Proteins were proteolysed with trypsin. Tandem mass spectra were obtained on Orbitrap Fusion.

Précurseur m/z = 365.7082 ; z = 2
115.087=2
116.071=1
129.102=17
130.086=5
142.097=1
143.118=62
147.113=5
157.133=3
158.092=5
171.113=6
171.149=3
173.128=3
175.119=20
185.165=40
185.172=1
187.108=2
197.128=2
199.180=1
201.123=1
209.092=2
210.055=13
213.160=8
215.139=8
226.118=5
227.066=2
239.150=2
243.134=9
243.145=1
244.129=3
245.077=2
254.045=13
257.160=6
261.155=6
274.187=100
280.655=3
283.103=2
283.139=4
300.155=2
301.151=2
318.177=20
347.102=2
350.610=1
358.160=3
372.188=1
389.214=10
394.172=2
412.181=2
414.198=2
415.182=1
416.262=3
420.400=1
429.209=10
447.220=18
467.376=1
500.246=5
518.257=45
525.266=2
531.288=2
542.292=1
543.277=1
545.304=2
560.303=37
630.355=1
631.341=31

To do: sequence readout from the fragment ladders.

Charge 2+ and m/z 365.7082 put the neutral mass of the precursor at 729.402 Da.

y series, read from the C-terminus, starting from water plus a proton (19.018):
y1 147.113: +128.095 = K
y2 261.155: +114.042 = N
y3 318.177: +57.022 = G
y4 447.220: +129.043 = E
y5 560.303: +113.083 = L/I
Beyond the last y ion, up to the whole peptide (MH+): 170.11 = a gap (could be A + V, or G + L/I, in either order)

Together the steps give <gap 170.11>LEGNK, with each open stretch written as its mass. Read L as L or I.

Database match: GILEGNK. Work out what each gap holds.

GI accounts for the 170.11 gap (calc. 170.106).
Total: 729.402 Da calculated, 729.402 Da from the precursor.

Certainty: confident
Assignments: 129.10: y1-H2O; 130.09: y1-NH3; 143.12: a2; 147.11: y1; 171.11: b2; 243.15: y2-H2O; 244.13: y2-NH3; 261.16: y2; 280.66: y5^2; 300.16: int(LEG); 301.15: y3-NH3; 318.18: y3; 414.20: int(LEGN); 429.21: y4-H2O; 447.22: y4; 542.29: y5-H2O; 543.28: y5-NH3; 560.30: y5